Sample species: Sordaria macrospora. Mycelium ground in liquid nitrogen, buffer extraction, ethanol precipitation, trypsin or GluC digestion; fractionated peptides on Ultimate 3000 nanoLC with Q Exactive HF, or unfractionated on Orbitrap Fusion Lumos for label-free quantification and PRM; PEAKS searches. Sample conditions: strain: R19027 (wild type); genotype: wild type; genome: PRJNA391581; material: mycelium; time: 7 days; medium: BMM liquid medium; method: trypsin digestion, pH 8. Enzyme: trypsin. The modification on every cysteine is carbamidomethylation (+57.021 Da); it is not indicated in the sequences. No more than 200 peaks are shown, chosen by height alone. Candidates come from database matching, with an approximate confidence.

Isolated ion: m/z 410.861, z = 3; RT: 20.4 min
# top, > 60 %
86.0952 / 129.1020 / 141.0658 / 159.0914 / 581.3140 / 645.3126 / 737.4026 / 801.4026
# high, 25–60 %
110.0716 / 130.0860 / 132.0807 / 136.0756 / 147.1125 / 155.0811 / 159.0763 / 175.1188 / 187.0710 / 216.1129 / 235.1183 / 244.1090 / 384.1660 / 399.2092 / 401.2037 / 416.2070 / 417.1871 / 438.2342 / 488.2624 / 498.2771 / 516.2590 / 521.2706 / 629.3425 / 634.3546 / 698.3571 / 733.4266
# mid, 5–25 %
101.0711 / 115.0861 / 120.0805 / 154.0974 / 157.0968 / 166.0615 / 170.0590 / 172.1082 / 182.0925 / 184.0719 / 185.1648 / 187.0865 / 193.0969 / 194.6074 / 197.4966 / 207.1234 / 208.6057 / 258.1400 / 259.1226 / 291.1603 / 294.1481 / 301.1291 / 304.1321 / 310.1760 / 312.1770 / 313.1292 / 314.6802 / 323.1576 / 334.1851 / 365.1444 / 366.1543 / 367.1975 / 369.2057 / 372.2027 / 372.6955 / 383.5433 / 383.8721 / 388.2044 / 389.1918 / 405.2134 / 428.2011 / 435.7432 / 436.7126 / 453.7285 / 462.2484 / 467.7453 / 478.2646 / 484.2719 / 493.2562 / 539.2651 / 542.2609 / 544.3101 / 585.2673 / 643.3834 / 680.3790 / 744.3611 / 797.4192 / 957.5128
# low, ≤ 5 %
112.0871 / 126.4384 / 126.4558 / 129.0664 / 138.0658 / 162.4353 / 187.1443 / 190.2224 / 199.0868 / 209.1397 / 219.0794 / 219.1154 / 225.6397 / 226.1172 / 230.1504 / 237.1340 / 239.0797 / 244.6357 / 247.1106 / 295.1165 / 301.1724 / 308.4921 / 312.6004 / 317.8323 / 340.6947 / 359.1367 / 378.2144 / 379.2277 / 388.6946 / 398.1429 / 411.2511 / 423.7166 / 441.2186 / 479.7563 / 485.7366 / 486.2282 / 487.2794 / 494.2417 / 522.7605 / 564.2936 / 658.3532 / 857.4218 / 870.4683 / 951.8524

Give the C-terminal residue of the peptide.
Arginine (R)

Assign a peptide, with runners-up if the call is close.
ADGWGVM[Oxidation]VSHR [secure]

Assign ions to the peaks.
110.07: imm H; 112.09: imm R-NH3; 159.08: a(2); 159.09: imm W; 175.12: y(1); 187.07: b(2); 291.16: y(5)-CH4SO 2+; 301.13: int GWG; 304.13: int GVM[Oxidation]; 312.18: y(2); 323.16: y(5) 2+; 340.69: y(6)-CH4SO 2+; 359.14: int DGW; 369.21: y(7)-CH4SO 2+; 372.70: y(6) 2+; 399.21: y(3); 401.20: y(7) 2+; 462.25: y(8)-CH4SO 2+; 494.24: y(8) 2+; 498.28: y(4); 522.76: y(9) 2+; 581.31: y(5)-CH4SO; 645.31: y(5); 680.38: y(6)-CH4SO; 737.40: y(7)-CH4SO; 801.40: y(7)